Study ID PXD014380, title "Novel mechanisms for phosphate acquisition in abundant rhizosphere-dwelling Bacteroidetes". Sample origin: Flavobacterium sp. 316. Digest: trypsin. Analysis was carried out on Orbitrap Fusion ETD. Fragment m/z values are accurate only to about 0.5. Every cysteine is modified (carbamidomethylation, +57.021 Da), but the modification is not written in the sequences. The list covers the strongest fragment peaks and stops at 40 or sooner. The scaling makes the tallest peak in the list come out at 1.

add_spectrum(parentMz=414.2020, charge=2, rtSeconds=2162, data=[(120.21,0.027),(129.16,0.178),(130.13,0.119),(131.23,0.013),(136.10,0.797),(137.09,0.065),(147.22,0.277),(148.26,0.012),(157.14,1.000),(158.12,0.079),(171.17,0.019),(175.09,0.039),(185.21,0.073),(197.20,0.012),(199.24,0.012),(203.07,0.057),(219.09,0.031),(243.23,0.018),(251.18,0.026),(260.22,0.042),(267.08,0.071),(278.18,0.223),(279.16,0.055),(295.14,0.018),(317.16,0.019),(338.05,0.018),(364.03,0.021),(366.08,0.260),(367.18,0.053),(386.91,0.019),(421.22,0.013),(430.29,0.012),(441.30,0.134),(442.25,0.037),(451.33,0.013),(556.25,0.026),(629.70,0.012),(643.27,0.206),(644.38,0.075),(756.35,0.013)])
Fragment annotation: 147.22 [y1 +K] | 278.18 [y2 +M] | 441.30 [y3 +Y] | 556.25 [y4 +D] | 643.27 [y5 +S] | 185.21 [b2 +AI] | 129.16 [y1-H2O] | 260.22 [y2-H2O] | 157.14 [a2] | 136.10 [Imm-Y] | 442.25 [y3 M+1] | 644.38 [y5 M+1]
Candidate sequences:
- AISDYMK - very high, 99%
Monoisotopic mass: 826.3895 Da
Mass error: -0.1 ppm
Share of listed intensity explained: 73%
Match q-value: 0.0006
Precursor neutral mass: 826.389 Da
Order taken from the database: A1-I2